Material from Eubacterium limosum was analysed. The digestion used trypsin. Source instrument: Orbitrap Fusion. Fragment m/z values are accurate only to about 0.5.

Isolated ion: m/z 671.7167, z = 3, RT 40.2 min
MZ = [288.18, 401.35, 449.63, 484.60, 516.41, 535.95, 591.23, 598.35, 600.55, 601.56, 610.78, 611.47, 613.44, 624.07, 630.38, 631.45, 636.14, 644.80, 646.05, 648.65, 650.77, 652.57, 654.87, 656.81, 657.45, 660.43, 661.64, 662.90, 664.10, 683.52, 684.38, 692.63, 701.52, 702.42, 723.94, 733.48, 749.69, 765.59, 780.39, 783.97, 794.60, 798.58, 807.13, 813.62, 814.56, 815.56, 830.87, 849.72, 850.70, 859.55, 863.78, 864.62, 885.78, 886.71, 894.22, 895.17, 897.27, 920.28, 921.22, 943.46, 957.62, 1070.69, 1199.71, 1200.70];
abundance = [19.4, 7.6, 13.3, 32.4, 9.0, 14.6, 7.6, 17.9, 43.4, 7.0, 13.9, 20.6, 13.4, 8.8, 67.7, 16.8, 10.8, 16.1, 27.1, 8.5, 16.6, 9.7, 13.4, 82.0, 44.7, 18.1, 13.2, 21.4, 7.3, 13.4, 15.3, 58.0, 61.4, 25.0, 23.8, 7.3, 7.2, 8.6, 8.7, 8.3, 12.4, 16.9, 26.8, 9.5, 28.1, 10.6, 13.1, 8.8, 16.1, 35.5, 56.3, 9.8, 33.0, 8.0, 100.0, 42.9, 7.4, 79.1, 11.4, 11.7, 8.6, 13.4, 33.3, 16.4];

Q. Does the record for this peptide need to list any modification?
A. None to report.

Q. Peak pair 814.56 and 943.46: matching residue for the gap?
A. Delta = 128.90; match: glutamate (E) (residue mass 129.04).

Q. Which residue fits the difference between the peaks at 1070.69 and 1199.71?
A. The step is 129.02; glutamate (E) has residue mass 129.04 and matches it.

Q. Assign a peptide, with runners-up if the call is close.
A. LISAVNPVYLEIANDIIR
Assignment confidence: 0.99
Could also be: none close

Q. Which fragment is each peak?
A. 288.18 (y2), 401.35 (y3), 516.41 (y4), 630.38 (y5), 701.52 (y6), 814.56 (y7), 943.46 (y8), 765.59 (y13(2+)), 850.70 (y15(2+)), 894.22 (y16(2+)), 598.35 (b6), 794.60 (b8), 957.62 (b9), 1070.69 (b10), 535.95 (b10(2+)), 1199.71 (b11), 600.55 (b11(2+)), 656.81 (b12(2+)), 692.63 (b13(2+)), 749.69 (b14(2+)), 807.13 (b15(2+)), 863.78 (b16(2+)), 920.28 (b17(2+)), 684.38 (y6-NH3), 591.23 (b11-H2O(2+)), 683.52 (b13-H2O(2+) or y6-H2O), 631.45 (y5 iso1), 702.42 (y6 iso1), 815.56 (y7 iso1), 1200.70 (b11 iso1)

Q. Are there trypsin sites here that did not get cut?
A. None were missed.

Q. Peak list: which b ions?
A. b6, b8, b9, b10, b11, b12, b13, b14, b15, b16 and b17.

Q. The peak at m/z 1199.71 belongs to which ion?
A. Peak at m/z 1199.71, assigned b11: the first 11 residues (LISAVNPVYLE), charge 1+.

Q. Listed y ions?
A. y2, y3, y4, y5, y6, y7, y8, y13, y15 and y16.